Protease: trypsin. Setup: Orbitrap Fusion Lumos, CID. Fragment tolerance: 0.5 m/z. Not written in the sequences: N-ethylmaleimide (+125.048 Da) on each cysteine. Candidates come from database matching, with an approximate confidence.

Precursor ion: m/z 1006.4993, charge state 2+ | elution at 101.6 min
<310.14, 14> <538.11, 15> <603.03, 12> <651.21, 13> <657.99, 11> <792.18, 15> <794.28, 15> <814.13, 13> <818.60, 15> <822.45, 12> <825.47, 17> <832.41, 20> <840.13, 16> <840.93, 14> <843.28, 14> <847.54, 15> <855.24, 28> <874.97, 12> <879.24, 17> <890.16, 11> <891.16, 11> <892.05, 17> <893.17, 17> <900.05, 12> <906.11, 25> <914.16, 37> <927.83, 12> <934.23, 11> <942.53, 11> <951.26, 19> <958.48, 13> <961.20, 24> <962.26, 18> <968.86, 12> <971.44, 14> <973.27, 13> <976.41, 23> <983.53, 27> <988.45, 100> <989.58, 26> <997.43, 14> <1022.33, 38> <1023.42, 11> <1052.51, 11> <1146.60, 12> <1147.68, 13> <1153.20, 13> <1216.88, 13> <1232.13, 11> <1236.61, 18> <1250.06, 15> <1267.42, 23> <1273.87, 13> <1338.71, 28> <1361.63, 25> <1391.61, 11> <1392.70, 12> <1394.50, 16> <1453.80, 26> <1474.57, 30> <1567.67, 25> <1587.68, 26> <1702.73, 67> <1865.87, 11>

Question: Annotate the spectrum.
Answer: y2 at 310.14 | y4 at 538.11 | y5 at 651.21 | y6 at 814.13 | y7 at 951.26 | y8 at 1022.33 | y10 at 1267.42 | y11 at 1338.71 | y12 at 1453.80 | y13 at 1567.67 | y15^2 at 914.16 | b12 at 1361.63 | b13 at 1474.57 | b14 at 1587.68 | b15 at 1702.73 | b16 at 1865.87 | b9-NH3 at 973.27 | parent-H2O^2 at 997.43 | y8 M+1 at 1023.42

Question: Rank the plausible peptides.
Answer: ALFLNDANMAHYIIDYK 99%

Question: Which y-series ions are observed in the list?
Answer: y2, y4, y5, y6, y7, y8, y10, y11, y12, y13 and y15.

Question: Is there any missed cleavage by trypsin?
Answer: Zero.

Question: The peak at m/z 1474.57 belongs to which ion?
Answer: mz=1474.57; ion=b13; description=the first 13 residues (ALFLNDANMAHYI), charge 1+